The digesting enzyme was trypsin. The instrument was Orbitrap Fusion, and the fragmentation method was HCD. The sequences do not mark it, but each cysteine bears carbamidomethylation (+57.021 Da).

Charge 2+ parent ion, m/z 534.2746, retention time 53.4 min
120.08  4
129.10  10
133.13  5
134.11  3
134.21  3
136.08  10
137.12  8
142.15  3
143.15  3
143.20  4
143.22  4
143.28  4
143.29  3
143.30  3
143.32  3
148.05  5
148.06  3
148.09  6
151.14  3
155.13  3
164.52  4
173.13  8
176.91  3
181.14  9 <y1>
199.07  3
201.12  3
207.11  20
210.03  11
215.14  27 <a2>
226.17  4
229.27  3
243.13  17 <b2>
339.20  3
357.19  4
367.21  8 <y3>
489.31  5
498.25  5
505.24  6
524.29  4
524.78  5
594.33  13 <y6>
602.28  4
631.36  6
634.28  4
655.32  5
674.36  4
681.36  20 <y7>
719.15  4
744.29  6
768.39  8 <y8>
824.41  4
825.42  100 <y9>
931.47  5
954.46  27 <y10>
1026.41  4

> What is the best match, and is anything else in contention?
LEGSSGGIGER[Label:13C(6)] - 99%

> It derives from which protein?
PAX3- and PAX7-binding protein 1 (PAXBP1, Q9Y5B6), residues 430 to 440.

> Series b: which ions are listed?
b2.